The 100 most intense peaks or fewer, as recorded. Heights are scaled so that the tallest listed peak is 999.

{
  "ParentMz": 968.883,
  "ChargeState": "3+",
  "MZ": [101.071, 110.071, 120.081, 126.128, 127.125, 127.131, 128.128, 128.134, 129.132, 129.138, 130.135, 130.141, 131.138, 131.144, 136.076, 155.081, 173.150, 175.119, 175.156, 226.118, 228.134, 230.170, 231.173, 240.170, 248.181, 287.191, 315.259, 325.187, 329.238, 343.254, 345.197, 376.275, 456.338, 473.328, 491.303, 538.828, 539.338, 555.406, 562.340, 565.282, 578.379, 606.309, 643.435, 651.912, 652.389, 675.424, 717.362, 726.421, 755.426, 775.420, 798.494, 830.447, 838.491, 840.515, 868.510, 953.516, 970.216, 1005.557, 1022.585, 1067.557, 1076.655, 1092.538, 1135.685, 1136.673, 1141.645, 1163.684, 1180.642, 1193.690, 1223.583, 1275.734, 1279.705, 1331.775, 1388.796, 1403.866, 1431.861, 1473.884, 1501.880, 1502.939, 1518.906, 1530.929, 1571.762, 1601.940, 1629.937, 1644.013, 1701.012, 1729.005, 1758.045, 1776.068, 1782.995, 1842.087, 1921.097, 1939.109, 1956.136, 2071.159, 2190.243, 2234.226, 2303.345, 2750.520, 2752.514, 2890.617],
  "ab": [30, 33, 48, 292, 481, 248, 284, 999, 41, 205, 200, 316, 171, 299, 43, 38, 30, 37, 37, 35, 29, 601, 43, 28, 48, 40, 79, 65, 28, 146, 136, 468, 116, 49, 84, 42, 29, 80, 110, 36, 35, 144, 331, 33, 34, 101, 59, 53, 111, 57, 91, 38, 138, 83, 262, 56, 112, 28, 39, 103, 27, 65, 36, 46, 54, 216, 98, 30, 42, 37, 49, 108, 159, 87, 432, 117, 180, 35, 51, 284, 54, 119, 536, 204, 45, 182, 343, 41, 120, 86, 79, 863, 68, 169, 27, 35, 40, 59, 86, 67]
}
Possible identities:
  [TMT6plex]-GPTVGGGLPGIGVQGLEGNLQMPGIK[TMT6plex] (fairly high)
Monoisotopic mass: 2903.6308 Da; Share of listed intensity explained: 41%; Bonds covered: 6 of 25; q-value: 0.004; From protein: Neuroblast differentiation-associated protein AHNAK (AHNAK, Q09666); Residues: 5473-5498; Organism: Homo sapiens; Order not fixed by the main ion series: P2-G7, P9-G10, I11-M22, P23-I25
Assigned peaks: y1+ at 376.28, y4+ at 643.44, b1+ at 287.19, b7+ at 755.43, b8+ at 868.51, b10+ at 1022.59, a8+ at 840.52, imm Q at 101.07, tag ion at 230.17, reporter at 126.13, reporter at 127.13, reporter at 127.13, reporter at 128.13, reporter at 128.13, reporter at 129.13, reporter at 129.14, reporter at 130.14, reporter at 130.14, reporter at 131.14, reporter at 131.14, tag ion 13C at 231.17

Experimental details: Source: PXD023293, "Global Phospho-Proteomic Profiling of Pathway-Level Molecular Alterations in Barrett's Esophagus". The specimen is from Homo sapiens. Digest: trypsin. The measurements were made on Q Exactive HF-X. Fragment peaks have been charge-reduced to 1+ wherever their charge could be determined.